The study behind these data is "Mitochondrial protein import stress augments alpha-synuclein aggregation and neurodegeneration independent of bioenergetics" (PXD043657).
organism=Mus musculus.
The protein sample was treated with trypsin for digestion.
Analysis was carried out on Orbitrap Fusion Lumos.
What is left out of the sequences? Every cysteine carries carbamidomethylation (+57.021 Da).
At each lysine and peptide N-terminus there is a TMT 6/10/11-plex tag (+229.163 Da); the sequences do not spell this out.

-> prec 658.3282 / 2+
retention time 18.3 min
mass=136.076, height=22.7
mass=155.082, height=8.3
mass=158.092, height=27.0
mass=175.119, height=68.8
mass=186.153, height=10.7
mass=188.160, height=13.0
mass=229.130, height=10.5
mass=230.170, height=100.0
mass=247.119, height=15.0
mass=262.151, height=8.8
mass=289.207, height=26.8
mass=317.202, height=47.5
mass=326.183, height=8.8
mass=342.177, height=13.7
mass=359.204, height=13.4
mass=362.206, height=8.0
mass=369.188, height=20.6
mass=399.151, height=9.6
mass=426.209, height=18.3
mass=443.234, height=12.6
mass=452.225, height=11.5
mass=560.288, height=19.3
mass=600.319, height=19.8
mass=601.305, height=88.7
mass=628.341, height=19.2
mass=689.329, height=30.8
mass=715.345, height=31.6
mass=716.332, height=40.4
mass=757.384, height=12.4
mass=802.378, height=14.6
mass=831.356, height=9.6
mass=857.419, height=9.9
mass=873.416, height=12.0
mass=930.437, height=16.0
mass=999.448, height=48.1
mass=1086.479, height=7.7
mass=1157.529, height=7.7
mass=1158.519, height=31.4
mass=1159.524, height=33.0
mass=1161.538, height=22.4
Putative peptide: SPADDSAGPGGR
Certainty: 0.99
Runners-up: none
Formula: C50[13C]4H87N16[15N]O21
Precursor mass error: +3.9 ppm
Backbone bonds with an ion: 8 of 11
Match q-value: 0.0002
Termini: one end was not made by the enzyme
Labelled peaks: {"y1": 175.119, "y5": 443.234, "y7": 601.305, "y8": 716.332, "y9": 831.356, "y11": 999.448, "b1": 317.202, "b4": 600.319, "b5": 715.345, "b6": 802.378, "b7": 873.416, "b8": 930.437, "y1-17": 158.092, "y4-17": 369.188, "y5-17": 426.209, "a1": 289.207, "int. GP": 155.082, "int. PADD": 399.151, "whole tag": 230.170}